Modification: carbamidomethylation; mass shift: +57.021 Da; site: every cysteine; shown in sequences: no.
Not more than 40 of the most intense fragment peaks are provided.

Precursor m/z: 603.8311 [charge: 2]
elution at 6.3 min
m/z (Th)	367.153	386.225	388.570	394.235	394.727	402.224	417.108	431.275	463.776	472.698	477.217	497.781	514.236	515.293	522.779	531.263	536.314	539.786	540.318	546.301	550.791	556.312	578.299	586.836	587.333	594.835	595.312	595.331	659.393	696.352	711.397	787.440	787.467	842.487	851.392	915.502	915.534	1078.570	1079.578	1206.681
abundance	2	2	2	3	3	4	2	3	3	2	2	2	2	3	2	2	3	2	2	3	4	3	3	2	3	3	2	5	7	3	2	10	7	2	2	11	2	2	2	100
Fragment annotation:
- y3, 431.275
- b4-NH3, 531.263
- y8++, 539.786
- y4, 546.301
- parent-H2O++, 594.835
- y5, 659.393
- y6, 787.440
- y7, 915.502
- y8, 1078.570
- y8 M+1, 1079.578
Top hit: KYQQLDKQR
Est. probability: 0.99
Mass error: -3.3 ppm
Cleavages seen: 6 of 8
Order not fixed by the main ion series: K7-R9

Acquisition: The sample derives from Arabidopsis thaliana. Sample conditions: material: seedlings; time: 10 days; extract: anti-GFP immunoprecipitation. For digestion, trypsin was used. The fragmentation method was CID, and the measurements were made on timsTOF Pro.